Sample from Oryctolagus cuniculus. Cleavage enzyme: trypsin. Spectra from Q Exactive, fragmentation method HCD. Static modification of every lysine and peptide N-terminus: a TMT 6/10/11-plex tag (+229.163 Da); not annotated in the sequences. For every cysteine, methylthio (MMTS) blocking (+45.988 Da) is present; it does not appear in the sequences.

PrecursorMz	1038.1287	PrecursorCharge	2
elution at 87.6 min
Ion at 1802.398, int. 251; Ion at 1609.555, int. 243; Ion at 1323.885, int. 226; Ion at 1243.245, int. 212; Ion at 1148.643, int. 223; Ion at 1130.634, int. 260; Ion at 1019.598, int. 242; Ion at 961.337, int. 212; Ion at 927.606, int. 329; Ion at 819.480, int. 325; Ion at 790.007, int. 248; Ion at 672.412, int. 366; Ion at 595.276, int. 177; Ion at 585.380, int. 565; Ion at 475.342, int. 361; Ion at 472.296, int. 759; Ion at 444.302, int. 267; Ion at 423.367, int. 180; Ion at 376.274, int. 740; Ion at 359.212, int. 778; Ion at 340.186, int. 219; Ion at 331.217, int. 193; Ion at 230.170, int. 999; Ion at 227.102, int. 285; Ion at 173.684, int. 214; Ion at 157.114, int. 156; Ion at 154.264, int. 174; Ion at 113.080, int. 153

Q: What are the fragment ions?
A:
| m/z | ion |
|---|---|
| 376.274 | y1 +K |
| 475.342 | y2 +V |
| 927.606 | y6 |
| 359.212 | b1 +E |
| 472.296 | b2 +L |
| 585.380 | b3 +I |
| 672.412 | b4 +S |
| 819.480 | b5 +F |
| 1019.598 | b7 +LS |
| 1148.643 | b8 +E |
| 1130.634 | b8-H2O |
| 331.217 | a1 |
| 444.302 | a2 |
| 227.102 | internal EP |
| 340.186 | internal PEI |
| 230.170 | whole tag |

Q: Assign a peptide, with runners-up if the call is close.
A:
1) ELISFLSEPEILVK, probability 0.99

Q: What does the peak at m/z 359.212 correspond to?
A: m/z 359.212, ion b1, the first residue (E), charge 1+.

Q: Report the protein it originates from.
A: RAB7A interacting MON1-CCZ1 complex subunit 1 (RIMOC1, G1SWU8), residues 98 to 111.